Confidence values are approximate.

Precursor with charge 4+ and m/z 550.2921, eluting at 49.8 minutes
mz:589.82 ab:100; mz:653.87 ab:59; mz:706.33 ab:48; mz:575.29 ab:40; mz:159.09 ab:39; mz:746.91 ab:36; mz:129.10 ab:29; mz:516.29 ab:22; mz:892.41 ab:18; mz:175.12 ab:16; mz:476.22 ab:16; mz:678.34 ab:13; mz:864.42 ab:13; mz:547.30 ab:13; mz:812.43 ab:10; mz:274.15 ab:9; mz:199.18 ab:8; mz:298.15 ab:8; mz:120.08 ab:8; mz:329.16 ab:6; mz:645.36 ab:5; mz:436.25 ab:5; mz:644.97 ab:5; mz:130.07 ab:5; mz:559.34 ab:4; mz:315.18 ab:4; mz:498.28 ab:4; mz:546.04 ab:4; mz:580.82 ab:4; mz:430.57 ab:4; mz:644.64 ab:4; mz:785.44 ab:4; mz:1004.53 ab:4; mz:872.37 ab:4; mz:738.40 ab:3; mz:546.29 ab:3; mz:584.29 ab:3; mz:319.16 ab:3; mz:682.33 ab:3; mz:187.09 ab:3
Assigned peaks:
ion	m/z
y1 +R	175.12
y8^2	516.29
y9^2 +F	589.82
y10^2 +K	653.87
y10^3	436.25
y11^2 +W	746.91
y11^3	498.28
y12^2 +M	812.43
b3 +GRD	329.16
b4 +F	476.22
b5 +V	575.29
b6 +M	706.33
b7 +W	892.41
b9^2 +KF	584.29
y6-NH3	785.44
y9-H2O^2	580.82
y10-NH3^2	645.36
y11-NH3^2	738.40
a5	547.30
a6	678.34
a7	864.42
prec-NH3^4	546.04
internal-WK	315.18
Imm-F	120.08
Imm-W	159.09
prec-NH3^4 M+1	546.29
Top candidate: GRDFVMWKFTQSRWVVR
How sure: almost certain, 99%
Mods: none
Calculated mass: 2197.1367 Da
Mass error: +1.2 ppm
Species: Homo sapiens

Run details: Organism(s): Homo sapiens. Peptides were produced with trypsin as the protease. Peptide fragmentation: HCD.